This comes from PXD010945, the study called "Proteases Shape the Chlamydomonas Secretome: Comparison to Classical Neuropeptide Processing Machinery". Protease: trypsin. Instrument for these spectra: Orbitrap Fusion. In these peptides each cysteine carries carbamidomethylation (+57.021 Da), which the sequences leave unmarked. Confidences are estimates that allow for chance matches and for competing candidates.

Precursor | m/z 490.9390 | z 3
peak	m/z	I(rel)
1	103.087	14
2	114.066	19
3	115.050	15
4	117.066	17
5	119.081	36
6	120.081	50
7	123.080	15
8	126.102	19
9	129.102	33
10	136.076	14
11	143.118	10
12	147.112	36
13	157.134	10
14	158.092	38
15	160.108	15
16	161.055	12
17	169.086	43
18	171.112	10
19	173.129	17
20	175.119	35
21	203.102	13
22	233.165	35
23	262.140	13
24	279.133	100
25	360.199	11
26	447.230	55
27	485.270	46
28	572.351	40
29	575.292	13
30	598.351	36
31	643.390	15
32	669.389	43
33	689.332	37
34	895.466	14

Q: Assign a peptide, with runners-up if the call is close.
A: KGEGIIALNQSANR
Probability correct: 99%

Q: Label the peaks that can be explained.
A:
447.230 y4
485.270 b5
669.389 b7
158.092 y1-NH3
689.332 y6
598.351 b6
175.119 y1
575.292 y5
360.199 y3

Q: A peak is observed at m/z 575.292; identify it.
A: Assignment for m/z 575.292: y5, i.e. the last 5 residues (QSANR), charge 1+.

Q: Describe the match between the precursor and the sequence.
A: We calculate m/z 490.9390, so the error is +0.1 ppm.